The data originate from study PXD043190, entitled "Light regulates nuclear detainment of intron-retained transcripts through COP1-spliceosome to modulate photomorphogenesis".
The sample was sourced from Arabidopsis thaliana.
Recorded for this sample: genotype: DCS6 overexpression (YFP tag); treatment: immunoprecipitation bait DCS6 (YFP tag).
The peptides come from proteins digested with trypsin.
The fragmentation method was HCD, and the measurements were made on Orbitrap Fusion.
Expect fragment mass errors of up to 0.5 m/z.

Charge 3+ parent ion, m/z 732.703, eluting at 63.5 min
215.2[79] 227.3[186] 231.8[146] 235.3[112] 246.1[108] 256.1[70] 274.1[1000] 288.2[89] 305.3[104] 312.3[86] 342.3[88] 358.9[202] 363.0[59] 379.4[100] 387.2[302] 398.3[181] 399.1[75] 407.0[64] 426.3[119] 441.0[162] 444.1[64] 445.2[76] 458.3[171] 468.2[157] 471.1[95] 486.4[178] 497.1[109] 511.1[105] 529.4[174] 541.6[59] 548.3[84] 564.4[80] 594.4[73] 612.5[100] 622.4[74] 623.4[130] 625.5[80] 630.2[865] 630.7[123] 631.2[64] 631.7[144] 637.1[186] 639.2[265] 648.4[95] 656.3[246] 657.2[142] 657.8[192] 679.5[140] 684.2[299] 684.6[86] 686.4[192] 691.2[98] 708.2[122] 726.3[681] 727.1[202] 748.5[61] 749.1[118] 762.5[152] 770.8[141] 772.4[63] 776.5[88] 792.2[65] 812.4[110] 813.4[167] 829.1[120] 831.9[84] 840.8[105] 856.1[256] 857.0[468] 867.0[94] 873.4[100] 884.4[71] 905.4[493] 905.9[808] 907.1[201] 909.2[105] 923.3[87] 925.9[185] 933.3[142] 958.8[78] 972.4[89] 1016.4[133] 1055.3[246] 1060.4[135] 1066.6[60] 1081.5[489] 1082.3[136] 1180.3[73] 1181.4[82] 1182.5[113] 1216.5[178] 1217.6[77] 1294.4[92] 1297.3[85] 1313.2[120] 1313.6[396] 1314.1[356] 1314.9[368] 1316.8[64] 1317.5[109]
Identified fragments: 305.3 is y(3) | 630.2 is y(6) | 972.4 is y(9) | 1216.5 is y(11) | 1313.6 is y(12) | 856.1 is y(15)^2 | 905.9 is y(16)^2 | 1055.3 is y(19)^2 | 274.1 is b(3) | 387.2 is b(4) | 486.4 is b(5) | 288.2 is y(3)-NH3 | 256.1 is b(3)-H2O | 468.2 is b(5)-H2O | 246.1 is a(3) | 726.3 is b(13)^2 or y(13)^2 | 1217.6 is y(11) 13C
Peptide candidates:
  SGEIVPYHPPFNLDPEVGTK, 0.99
Intensity explained: 33%; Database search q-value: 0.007; Source protein: Triacylglycerol lipase SDP1 (SDP1, Q9LZA6); Species: Arabidopsis thaliana; Precursor neutral mass: 2195.087 Da